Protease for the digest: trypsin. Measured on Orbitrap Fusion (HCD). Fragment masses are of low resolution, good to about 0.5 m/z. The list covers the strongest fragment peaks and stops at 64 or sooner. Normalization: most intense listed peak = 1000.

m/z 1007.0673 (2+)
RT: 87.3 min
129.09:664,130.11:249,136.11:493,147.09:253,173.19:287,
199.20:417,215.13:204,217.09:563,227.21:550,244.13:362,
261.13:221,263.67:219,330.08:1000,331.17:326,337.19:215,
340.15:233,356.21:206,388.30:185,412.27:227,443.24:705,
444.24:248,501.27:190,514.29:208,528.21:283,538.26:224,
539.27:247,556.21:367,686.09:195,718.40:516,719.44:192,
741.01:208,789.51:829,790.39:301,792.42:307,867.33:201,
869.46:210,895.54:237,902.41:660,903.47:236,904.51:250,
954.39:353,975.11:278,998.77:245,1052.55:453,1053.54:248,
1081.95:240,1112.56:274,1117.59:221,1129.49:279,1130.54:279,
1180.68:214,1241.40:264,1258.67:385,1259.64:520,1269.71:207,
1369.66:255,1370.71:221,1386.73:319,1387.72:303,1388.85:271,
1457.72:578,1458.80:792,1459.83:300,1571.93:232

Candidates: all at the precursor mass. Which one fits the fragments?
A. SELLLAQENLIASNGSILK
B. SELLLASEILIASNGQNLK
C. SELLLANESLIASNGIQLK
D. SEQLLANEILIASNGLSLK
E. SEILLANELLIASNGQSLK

A - SELLLAQENLIASNGSILK.

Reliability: 0.99
Fragment assignments: {"129.09": "y1-H2O", "147.09": "y1", "217.09": "b2", "330.08": "b3", "356.21": "y3-NH3", "443.24": "b4", "444.24": "b4 isotope", "538.26": "b5-H2O", "539.27": "b5-NH3", "556.21": "b5", "718.40": "y7", "719.44": "y7 isotope", "789.51": "y8", "790.39": "y8 isotope", "867.33": "b8-NH3", "902.41": "y9", "903.47": "y9 isotope", "1112.56": "y11-NH3", "1129.49": "y11", "1258.67": "y12", "1369.66": "y13-NH3", "1370.71": "y13-NH3 isotope", "1386.73": "y13", "1387.72": "y13 isotope", "1457.72": "y14"}